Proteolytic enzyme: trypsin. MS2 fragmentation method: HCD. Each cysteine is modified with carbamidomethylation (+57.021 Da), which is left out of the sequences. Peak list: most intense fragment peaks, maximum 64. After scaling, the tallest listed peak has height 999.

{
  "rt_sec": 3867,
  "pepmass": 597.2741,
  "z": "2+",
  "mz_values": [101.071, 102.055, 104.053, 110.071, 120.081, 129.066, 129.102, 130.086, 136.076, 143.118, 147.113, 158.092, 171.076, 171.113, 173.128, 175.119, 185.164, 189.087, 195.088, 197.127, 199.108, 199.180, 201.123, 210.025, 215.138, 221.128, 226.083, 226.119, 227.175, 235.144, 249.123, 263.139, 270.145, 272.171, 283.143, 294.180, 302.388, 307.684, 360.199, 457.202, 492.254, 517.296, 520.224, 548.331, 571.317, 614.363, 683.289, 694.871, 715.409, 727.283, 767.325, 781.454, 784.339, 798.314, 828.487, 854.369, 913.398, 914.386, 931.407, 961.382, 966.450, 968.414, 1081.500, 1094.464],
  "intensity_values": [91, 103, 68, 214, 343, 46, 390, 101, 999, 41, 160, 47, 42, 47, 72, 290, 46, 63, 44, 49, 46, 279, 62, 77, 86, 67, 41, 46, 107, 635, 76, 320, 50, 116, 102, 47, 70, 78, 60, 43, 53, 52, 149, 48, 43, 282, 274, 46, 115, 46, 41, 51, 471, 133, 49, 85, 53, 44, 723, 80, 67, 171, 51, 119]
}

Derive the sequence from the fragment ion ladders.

The precursor at m/z 597.2741 with charge 2+ has a neutral mass of 1192.534 Da.

y series, reading in from the C-terminus, initial value water plus a proton (19.018):
y1 175.119: +156.101 = R
y3 360.199: +185.080 = a gap that may be A + N, or G + Q (this step gives no order)
y4 520.224: +160.025 = C(+57.02)
y5 683.289: +163.065 = Y
y6 784.339: +101.050 = T
y7 931.407: +147.068 = F
y8 1094.464: +163.057 = Y
Intact peptide (MH+) less the final y ion: 99.08 = V

Sequence with mass gaps: VYFTYC(185.080 Da)R.

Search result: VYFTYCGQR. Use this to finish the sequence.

185.080 = GQ (calculated 185.080)
Total: 1192.534 Da calculated, 1192.534 Da from the precursor.

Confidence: confident
Fragment matches:
101.071	immonium Q
120.081	immonium F
136.076	immonium Y
158.092	y_1-17
175.119	y_1
221.128	internal FT-28
235.144	a_2
249.123	internal FT
263.139	b_2
360.199	y_3
457.202	y_7-18(2+)
520.224	y_4
683.289	y_5
784.339	y_6
913.398	y_7-18
914.386	y_7-17
931.407	y_7
1094.464	y_8